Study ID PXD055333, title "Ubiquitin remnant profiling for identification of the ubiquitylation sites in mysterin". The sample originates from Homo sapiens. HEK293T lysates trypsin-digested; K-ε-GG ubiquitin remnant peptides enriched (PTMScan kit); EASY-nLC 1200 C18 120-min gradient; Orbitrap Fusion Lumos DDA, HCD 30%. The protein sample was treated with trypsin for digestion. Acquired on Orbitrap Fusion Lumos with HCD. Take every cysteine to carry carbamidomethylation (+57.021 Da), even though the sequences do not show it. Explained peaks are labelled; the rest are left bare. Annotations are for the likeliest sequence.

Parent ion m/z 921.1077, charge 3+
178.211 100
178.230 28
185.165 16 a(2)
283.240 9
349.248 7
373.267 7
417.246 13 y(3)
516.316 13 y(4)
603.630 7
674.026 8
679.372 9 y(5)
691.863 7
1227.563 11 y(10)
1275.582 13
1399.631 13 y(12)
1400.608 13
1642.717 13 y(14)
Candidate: IVK(gg)ADEHVIDQGDDGDNFYVIER (fairly high, 90%)
Formula: C119H181N33O43 | Calculated monoisotopic mass: 2760.2991 Da | Intensity explained: 31% | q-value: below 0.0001 | Protein match: cAMP-dependent protein kinase type II-alpha regulatory subunit (PRKAR2A, P13861) | Protein positions: 159-181 | Organism: Homo sapiens | Neutral mass: 2760.301 Da | Stretches of unproven order: I1-I9, D10-Q11, G12-D13, D14-F18, I21-R23